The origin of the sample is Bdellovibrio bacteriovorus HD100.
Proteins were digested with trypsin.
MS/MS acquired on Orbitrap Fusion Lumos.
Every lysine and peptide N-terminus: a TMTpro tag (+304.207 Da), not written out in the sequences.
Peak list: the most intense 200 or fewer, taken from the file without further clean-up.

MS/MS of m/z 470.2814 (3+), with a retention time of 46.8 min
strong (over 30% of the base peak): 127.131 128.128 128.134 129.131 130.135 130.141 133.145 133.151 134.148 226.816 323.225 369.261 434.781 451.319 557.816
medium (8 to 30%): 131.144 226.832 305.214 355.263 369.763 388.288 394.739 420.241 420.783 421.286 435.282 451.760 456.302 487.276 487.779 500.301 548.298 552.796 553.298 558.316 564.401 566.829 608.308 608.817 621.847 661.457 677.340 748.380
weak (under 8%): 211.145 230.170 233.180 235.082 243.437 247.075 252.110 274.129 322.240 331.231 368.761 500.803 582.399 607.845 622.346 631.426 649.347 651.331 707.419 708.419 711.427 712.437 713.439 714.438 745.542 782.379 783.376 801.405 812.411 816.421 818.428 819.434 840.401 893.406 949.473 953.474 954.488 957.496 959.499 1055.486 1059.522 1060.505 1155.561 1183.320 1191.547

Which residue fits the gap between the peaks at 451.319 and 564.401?
Gap 113.082: leucine or isoleucine (L/I), residue mass 113.084.

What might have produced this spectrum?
{"DQEAPLK": "99%"}

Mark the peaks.
* 130.135 = reporter
* 133.145 = reporter
* 129.131 = reporter
* 127.131 = reporter
* 130.141 = reporter
* 128.128 = reporter
* 128.134 = reporter
* 134.148 = reporter
* 451.319 = y1
* 133.151 = reporter
* 131.144 = reporter
* 677.340 = b3
* 305.214 = tag ion
* 548.298 = b2
* 661.457 = y3
* 564.401 = y2
* 748.380 = b4
* 420.241 = b1
* 649.347 = a3
* 331.231 = y3^2

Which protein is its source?
ABC transporter substrate-binding protein (Bd1982, Q6MLM5), residues 291 to 297.

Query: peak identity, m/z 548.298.
The peak at m/z 548.298 comes from b2, that is, the first 2 residues (DQ), charge 1+.

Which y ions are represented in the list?
y1, y2 and y3.

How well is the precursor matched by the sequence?
Theoretical m/z = 470.2812, thus error = +0.4 ppm.